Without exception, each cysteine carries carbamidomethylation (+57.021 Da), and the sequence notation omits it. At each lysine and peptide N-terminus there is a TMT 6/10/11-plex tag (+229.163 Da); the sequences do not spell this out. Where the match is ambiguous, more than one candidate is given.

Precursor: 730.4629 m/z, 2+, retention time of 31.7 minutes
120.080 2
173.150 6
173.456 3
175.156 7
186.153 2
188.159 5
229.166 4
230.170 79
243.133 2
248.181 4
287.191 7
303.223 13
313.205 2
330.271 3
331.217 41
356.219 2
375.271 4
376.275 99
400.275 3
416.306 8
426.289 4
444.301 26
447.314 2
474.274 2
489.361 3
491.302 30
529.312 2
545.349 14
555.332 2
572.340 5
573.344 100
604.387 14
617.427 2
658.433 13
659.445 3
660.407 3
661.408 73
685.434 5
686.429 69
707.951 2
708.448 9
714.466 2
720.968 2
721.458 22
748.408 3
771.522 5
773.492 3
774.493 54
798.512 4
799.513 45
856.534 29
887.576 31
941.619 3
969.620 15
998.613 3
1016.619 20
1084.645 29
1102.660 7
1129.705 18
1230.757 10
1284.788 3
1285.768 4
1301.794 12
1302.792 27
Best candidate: TLEILGIDK
Confidence in the match: 99%
Monoisotopic mass: 1458.9063 Da; Mass error: +3.4 ppm; Intensity explained: 84%; Bond coverage: 8 of 8; Observed mass: 1458.911 Da
Explained peaks: {"b3": 573.344, "y1": 376.275, "whole tag": 230.170, "y4": 661.408, "b4": 686.429, "y5": 774.493, "b5": 799.513, "b1": 331.217, "y6": 887.576, "y2": 491.302, "b8": 1084.645, "b6": 856.534, "b2": 444.301, "prec-18^2": 721.458, "y7": 1016.619, "y8": 1129.705, "b7": 969.620, "a3": 545.349, "y3": 604.387, "a4": 658.433, "a1": 303.223, "a2": 416.306, "a5": 771.522, "b2-18": 426.289, "y7-18": 998.613, "a7": 941.619, "internal LE": 243.133, "y2-17": 474.274, "internal LEI": 356.219, "b3-18": 555.332}

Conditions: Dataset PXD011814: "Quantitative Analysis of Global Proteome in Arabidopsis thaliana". The analysed material came from Arabidopsis thaliana. Recorded for this sample: material: seedling. Protease for the digest: trypsin. Instrument: Q Exactive (fragmentation by HCD).